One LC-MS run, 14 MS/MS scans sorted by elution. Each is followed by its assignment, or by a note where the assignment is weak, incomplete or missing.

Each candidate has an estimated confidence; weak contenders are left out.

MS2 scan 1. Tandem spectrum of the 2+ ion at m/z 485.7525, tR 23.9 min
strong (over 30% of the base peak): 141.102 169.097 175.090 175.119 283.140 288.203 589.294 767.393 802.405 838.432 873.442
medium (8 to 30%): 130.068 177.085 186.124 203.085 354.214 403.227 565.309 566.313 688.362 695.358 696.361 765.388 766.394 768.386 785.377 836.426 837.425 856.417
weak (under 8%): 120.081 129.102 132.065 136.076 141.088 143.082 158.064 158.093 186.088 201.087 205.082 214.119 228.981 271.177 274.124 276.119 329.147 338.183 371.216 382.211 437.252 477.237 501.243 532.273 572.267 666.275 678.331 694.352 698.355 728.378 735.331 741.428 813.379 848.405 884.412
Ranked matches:
* PANVGEDLR (firm, 99%)
Calculated monoisotopic mass: 969.4880 Da
Mass error: +2.6 ppm
Peak annotations: y1 at 175.119 | y2 at 288.203 | y3 at 403.227 | y4 at 532.273 | y5 at 589.294 | y6 at 688.362 | y7 at 802.405 | y8 at 873.442 | b2 at 169.097 | b3 at 283.140 | b4 at 382.211 | y1-NH3 at 158.093 | y2-NH3 at 271.177 | y5-NH3 at 572.267 | y7-NH3 at 785.377 | y8-NH3 at 856.417 | b7-NH3 at 666.275 | a2 at 141.102 | a4 at 354.214 | prec-NH3(2+) at 477.237 | internal-AN at 186.088 | internal-NV-CO at 186.124 | internal-NV at 214.119

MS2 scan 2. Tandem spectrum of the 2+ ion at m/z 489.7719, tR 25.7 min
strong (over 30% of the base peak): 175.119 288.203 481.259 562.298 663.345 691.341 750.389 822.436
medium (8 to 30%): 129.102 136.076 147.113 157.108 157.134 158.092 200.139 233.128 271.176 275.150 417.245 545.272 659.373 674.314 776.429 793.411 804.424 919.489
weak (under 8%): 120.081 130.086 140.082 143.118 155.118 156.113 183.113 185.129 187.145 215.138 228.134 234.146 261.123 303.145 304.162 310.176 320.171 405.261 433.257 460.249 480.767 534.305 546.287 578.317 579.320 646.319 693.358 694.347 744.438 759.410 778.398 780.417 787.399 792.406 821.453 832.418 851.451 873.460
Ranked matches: unassigned

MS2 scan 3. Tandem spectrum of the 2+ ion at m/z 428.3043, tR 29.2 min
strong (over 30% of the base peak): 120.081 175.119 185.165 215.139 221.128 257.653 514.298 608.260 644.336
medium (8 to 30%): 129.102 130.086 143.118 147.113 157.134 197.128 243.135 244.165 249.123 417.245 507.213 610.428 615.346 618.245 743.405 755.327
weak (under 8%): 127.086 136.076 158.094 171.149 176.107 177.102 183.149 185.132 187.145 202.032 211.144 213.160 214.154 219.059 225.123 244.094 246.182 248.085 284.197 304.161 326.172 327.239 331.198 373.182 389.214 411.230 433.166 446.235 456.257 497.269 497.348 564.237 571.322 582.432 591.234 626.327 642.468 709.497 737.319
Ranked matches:
* AK[+14.0157]ILGLVK (tentative, 40%)
Peak annotations: y1 at 147.113 | y2 at 246.182 | b2 at 214.154 | b3 at 327.239 | b5 at 497.348 | b6 at 610.428 | b7 at 709.497 | y1-H2O at 129.102 | y1-NH3 at 130.086 | b2-NH3 at 197.128 | a6 at 582.432

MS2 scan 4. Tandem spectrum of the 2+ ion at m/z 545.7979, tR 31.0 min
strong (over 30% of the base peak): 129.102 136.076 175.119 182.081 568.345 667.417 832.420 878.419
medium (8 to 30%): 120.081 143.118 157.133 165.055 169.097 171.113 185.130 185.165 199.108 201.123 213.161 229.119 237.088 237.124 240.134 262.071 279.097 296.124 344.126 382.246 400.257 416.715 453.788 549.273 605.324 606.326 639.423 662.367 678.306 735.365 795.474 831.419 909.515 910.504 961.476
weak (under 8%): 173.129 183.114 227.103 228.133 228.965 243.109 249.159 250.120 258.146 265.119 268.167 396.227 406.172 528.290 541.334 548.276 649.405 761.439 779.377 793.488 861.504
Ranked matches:
* KGLTPAVQNY (firm, 99%)
Calculated monoisotopic mass: 1089.5819 Da
Mass error: -0.6 ppm
Peak annotations: y1 at 182.081 | y2 at 296.124 | b4 at 400.257 | b5(2+) at 249.159 | b6 at 568.345 | b7 at 667.417 | b8 at 795.474 | b9 at 909.515 | y2-NH3 at 279.097 | y3-H2O at 406.172 | b2-NH3 at 169.097 | b4-H2O at 382.246 | b7-H2O at 649.405 | a7 at 639.423 | internal-PAV at 268.167 | internal-PAVQ at 396.227 | imm(Y) at 136.076

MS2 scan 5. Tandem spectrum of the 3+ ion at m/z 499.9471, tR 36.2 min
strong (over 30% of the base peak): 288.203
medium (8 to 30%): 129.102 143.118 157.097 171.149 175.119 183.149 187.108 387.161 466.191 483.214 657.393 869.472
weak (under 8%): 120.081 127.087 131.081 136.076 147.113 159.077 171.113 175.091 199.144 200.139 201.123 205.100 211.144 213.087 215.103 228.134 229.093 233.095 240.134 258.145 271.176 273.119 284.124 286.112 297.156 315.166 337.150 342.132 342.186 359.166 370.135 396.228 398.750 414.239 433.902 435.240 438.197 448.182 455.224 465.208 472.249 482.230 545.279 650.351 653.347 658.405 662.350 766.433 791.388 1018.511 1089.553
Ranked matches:
* VVPLANLEQ[+0.9840]ETRK (fair, 70%)
Peak annotations: y1 at 147.113 | y5 at 662.350 | y6 at 791.388 | y8 at 1018.511 | y9 at 1089.553 | y9(2+) at 545.279 | y11(2+) at 650.351 | y11(3+) at 433.902 | b2 at 199.144 | y1-H2O at 129.102 | a2 at 171.149

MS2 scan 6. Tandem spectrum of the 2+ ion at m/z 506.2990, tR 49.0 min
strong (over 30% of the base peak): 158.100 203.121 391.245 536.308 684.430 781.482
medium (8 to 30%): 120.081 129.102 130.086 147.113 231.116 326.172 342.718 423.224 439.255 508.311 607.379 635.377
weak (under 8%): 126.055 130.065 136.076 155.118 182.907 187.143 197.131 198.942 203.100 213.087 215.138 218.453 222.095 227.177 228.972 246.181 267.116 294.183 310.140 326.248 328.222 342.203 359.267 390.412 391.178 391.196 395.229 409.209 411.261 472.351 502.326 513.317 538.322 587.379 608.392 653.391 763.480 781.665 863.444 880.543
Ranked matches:
* MVPPDLLVK (firm, 99%)
Calculated monoisotopic mass: 1010.5834 Da
Mass error: +0.0 ppm
Peak annotations: y1 at 147.113 | y2 at 246.181 | y3 at 359.267 | y4 at 472.351 | y5 at 587.379 | y6 at 684.430 | y6(2+) at 342.718 | y7 at 781.482 | y7(2+) at 391.245 | y8 at 880.543 | b2 at 231.116 | y1-H2O at 129.102 | y1-NH3 at 130.086 | a2 at 203.121 | internal-VP at 197.131 | internal-PD at 213.087 | internal-LL at 227.177 | internal-VPP at 294.183 | internal-PPD at 310.140 | internal-PDL at 326.172 | internal-DLL at 342.203 | internal-VPPD at 409.209 | internal-PPDL at 423.224 | internal-PDLL at 439.255 | internal-PPDLL at 536.308 | internal-PDLLV at 538.322 | internal-PPDLLV at 635.377

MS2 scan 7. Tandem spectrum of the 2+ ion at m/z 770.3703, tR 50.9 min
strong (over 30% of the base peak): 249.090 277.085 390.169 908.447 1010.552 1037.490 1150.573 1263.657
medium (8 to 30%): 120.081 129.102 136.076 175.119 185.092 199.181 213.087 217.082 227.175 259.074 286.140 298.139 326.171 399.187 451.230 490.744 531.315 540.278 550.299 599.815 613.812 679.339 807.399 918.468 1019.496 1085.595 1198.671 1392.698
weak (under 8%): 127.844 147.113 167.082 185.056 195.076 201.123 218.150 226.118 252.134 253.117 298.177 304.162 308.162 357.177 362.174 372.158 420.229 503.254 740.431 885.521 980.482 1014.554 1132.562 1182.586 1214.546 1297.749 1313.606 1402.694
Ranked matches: none found

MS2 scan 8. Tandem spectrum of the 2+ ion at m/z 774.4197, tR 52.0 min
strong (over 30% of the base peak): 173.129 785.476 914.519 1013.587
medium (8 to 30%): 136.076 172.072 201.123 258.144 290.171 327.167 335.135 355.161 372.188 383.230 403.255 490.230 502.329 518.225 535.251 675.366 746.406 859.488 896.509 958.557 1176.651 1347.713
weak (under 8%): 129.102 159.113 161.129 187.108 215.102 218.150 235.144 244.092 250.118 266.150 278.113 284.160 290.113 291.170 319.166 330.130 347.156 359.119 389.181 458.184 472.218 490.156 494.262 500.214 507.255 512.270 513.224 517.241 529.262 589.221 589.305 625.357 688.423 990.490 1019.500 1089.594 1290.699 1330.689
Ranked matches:
* SLGNYVEPSVVIE[+14.0157]K (tentative, 55%)
* SLGNYVEPSVVIEK[+14.0157] (speculative, 35%)
Peak annotations under the best match: y2 at 290.171 | y3 at 403.255 | y6 at 688.423 | y7 at 785.476 | y8 at 914.519 | y9 at 1013.587 | y10 at 1176.651 | y11 at 1290.699 | y12 at 1347.713 | b2 at 201.123 | b3 at 258.144 | b4 at 372.188 | b5 at 535.251 | y1-H2O at 129.102 | y8-H2O at 896.509 | y12-NH3 at 1330.689 | b4-NH3 at 355.161 | b5-H2O at 517.241 | b5-NH3 at 518.225 | a2 at 173.129 | a5 at 507.255 | internal-SV-CO at 159.113 | internal-GN at 172.072 | internal-SV at 187.108 | internal-NY-CO at 250.118 | internal-PSV-H2O at 266.150 | internal-NY at 278.113 | internal-PSV at 284.160 | internal-GNY at 335.135 | internal-PSVV at 383.230 | imm(Y) at 136.076

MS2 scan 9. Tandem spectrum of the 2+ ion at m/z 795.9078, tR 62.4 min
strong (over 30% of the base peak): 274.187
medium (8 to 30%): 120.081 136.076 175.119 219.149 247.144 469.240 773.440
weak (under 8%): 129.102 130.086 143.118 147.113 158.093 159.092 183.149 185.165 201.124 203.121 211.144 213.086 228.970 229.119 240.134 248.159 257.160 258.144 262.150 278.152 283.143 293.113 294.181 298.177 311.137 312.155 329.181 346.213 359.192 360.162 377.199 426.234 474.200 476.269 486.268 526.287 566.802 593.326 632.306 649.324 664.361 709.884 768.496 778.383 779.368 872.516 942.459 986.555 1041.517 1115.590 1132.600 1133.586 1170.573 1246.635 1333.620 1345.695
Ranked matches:
* GDLGNMLK[+14.0157]WGLNMK (speculative, 25%)
Peak annotations: y1 at 147.113 | y2 at 278.152 | y12(2+) at 709.884 | y1-H2O at 129.102 | y1-NH3 at 130.086 | y8-NH3 at 986.555 | a3 at 258.144 | imm(W) at 159.092

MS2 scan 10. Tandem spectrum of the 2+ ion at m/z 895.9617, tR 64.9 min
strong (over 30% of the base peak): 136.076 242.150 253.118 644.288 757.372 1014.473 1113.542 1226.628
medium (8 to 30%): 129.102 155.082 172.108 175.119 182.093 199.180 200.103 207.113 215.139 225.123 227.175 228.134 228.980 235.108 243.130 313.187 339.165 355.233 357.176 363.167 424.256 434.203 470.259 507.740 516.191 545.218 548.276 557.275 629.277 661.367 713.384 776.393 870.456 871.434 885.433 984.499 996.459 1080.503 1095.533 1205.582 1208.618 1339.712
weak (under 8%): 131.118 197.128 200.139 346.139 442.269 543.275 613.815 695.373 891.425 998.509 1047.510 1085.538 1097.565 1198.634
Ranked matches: none found

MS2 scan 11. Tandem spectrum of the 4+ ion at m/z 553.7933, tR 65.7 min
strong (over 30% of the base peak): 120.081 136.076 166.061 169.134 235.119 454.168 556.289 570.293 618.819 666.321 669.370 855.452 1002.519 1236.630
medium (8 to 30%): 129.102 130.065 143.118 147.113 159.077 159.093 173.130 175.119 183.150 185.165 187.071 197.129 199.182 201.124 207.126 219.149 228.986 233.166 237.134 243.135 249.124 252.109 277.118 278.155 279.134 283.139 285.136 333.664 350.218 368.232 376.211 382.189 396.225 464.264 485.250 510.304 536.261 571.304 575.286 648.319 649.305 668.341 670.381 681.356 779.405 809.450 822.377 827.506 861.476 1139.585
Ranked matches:
* LVHNSDLPVPHFWLAFYR selected as M+1 (firm, 99%)
Calculated monoisotopic mass: 2210.1425 Da
Peak annotations: y1 at 175.119 | y3 at 485.250 | y4 at 556.289 | y5 at 669.370 | y6 at 855.452 | y7 at 1002.519 | y8 at 1139.585 | y8(2+) at 570.293 | y9 at 1236.630 | y9(2+) at 618.819 | b3 at 350.218 | b4 at 464.264 | b6 at 666.321 | b6(2+) at 333.664 | b7 at 779.405 | a2 at 185.165 | internal-PV-CO at 169.134 | internal-PV at 197.129 | internal-PH-CO at 207.126 | internal-PH at 235.119 | internal-VH at 237.134 | internal-HN at 252.109 | internal-HF at 285.136 | internal-PHF at 382.189 | internal-HNSD at 454.168 | imm(F) at 120.081 | imm(Y) at 136.076 | imm(W) at 159.093

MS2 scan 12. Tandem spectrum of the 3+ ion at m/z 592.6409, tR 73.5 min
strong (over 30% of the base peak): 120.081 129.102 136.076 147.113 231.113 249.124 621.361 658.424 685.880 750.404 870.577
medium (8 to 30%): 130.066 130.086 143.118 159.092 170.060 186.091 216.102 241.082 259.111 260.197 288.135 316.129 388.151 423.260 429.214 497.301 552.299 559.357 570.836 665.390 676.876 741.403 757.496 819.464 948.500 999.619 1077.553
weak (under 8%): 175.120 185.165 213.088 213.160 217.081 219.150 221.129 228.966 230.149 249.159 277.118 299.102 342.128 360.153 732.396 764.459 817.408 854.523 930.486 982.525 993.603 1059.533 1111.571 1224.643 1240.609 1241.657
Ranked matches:
* EFEETFSK[+14.0157]VLEYLK (good, 90%)
Calculated monoisotopic mass: 1774.9029 Da
Mass error: -1.2 ppm
Peak annotations: y1 at 147.113 | y2 at 260.197 | y3 at 423.260 | y4 at 552.299 | y5 at 665.390 | y6 at 764.459 | y8 at 993.603 | y8(2+) at 497.301 | y9(2+) at 570.836 | y10(2+) at 621.361 | y11(2+) at 685.880 | y12(2+) at 750.404 | b2 at 277.118 | y1-H2O at 129.102 | y1-NH3 at 130.086 | y11-H2O(2+) at 676.876 | y12-H2O(2+) at 741.403 | b2-H2O at 259.111 | b3-H2O at 388.151 | a2 at 249.124 | internal-VL-CO at 185.165 | internal-VL at 213.160 | internal-SK[+14.0157] at 230.149 | imm(F) at 120.081 | imm(Y) at 136.076

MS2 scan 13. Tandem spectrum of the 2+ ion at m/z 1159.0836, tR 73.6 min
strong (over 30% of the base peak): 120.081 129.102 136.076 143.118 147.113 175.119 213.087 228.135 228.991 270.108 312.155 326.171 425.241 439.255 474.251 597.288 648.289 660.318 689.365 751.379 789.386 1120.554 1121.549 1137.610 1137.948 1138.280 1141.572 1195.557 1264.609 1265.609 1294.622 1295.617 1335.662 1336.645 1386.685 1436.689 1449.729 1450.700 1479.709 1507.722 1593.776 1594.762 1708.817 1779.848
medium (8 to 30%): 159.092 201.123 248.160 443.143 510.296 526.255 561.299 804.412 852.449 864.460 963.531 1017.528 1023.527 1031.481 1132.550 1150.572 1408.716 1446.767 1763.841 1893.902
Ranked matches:
* VPDILANSGGVVGSYVEWANNR (firm, 99%)
Calculated monoisotopic mass: 2316.1499 Da
Mass error: +1.2 ppm
Peak annotations: y1 at 175.119 | y4 at 474.251 | y5 at 660.318 | y10 at 1195.557 | y11 at 1294.622 | y13 at 1450.700 | y14 at 1507.722 | y15 at 1594.762 | y16 at 1708.817 | y17 at 1779.848 | b3 at 312.155 | b4 at 425.241 | b11 at 1023.527 | y15-NH3(2+) at 789.386 | prec-NH3(2+) at 1150.572 | internal-PDI at 326.171 | internal-PDIL at 439.255 | internal-PDILA at 510.296 | imm(Y) at 136.076 | imm(W) at 159.092 | y11 iso1 at 1295.617

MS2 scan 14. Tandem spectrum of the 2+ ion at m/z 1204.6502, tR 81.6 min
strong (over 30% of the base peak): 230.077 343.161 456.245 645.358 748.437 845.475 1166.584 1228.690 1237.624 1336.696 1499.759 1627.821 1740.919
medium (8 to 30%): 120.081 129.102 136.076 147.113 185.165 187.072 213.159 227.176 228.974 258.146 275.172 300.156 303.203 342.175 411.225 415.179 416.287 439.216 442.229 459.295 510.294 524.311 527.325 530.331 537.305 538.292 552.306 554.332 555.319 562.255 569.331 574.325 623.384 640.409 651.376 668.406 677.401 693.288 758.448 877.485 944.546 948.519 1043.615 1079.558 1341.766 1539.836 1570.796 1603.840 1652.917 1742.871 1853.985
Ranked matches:
* LVN[+0.9840]NLLIGAYVASMAEAFNLGVK (fair, 70%)
* LVNN[+0.9840]LLIGAYVASMAEAFNLGVK (speculative, 30%)
Peak annotations under the best match: y1 at 147.113 | y3 at 303.203 | y4 at 416.287 | y5 at 530.331 | y6 at 677.401 | y7 at 748.437 | y8 at 877.485 | y9 at 948.519 | y10 at 1079.558 | y11 at 1166.584 | y12 at 1237.624 | y13 at 1336.696 | y14 at 1499.759 | y15 at 1570.796 | y16 at 1627.821 | y17 at 1740.919 | y18 at 1853.985 | b2 at 213.159 | b4 at 442.229 | b5 at 555.319 | b6 at 668.406 | y1-H2O at 129.102 | b5-H2O at 537.305 | b5-NH3 at 538.292 | b6-NH3 at 651.376 | a2 at 185.165 | internal-LL at 227.176 | internal-N[+0.9840]N at 230.077 | internal-VAS at 258.146 | internal-N[+0.9840]NL at 343.161 | internal-N[+0.9840]NLL at 456.245 | imm(F) at 120.081 | imm(Y) at 136.076

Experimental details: Sample details: organism: Metallosphaera javensis; material: whole cells; treatment: none (host monoculture). Digestion of the proteins employed trypsin. Acquisition: HCD on Orbitrap Exploris 480.